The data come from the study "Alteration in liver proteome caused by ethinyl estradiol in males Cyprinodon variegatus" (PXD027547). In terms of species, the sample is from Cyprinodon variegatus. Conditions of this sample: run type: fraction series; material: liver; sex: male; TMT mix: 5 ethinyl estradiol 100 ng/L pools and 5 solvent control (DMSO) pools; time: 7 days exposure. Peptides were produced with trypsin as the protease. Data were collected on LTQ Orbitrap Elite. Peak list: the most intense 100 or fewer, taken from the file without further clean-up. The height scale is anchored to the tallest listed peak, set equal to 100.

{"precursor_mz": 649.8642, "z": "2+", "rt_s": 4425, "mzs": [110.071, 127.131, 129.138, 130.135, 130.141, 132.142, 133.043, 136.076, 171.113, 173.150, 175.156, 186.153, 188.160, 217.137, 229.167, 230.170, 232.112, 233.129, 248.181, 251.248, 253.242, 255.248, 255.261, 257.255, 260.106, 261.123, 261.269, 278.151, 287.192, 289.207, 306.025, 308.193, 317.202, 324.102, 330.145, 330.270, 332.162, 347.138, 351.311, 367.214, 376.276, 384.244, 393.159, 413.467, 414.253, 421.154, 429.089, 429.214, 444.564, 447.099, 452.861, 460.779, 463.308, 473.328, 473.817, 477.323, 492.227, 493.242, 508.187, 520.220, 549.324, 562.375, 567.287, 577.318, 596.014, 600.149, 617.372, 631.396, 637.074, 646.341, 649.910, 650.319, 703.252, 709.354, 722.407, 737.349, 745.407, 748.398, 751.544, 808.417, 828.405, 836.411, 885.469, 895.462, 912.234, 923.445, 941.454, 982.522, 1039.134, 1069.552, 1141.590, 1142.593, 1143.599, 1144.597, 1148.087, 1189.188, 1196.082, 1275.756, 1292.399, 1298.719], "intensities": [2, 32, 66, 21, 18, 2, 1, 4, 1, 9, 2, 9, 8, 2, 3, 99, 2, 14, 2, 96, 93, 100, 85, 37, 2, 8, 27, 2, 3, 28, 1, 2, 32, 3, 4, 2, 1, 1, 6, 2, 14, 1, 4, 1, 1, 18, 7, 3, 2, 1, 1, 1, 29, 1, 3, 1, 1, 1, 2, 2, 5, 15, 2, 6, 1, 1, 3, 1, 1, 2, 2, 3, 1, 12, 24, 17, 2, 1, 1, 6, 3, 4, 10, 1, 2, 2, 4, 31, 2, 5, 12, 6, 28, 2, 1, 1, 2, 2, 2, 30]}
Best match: [+229.1629]-SPYC[+57.0215]VSK[+229.1629]
Probability: 99%
PTMs: a TMT 6/10/11-plex tag on the N-terminus, carbamidomethylation on C4 and a TMT 6/10/11-plex tag on K7
Elemental formula: C52[13C]8H97N11[15N]2O16S
Calculated mass: 1297.7106 Da
Mass error: +2.5 ppm
Explained intensity: 45%
Backbone bonds with an ion: 6 of 6
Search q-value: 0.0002
Observed mass: 1297.714 Da
Residues the ladder does not order: none
Annotated peaks:
| m/z | ion |
|---|---|
| 127.131 | tag reporter |
| 129.138 | tag reporter |
| 130.135 | tag reporter |
| 130.141 | tag reporter |
| 133.043 | immonium C(cam) |
| 136.076 | immonium Y |
| 230.170 | intact tag |
| 289.207 | a1+ |
| 317.202 | b1+ |
| 347.138 | internal C[+57.0215]VS |
| 376.276 | y1+ |
| 414.253 | b2+ |
| 421.154 | internal PYC[+57.0215] |
| 463.308 | y2+ |
| 520.220 | internal PYC[+57.0215]V |
| 549.324 | a3+ |
| 562.375 | y3+ |
| 577.318 | b3+ |
| 709.354 | a4+ |
| 722.407 | y4+ |
| 737.349 | b4+ |
| 808.417 | a5+ |
| 836.411 | b5+ |
| 885.469 | y5+ |
| 923.445 | b6+ |
| 982.522 | y6+ |
| 1298.719 | precursor+ |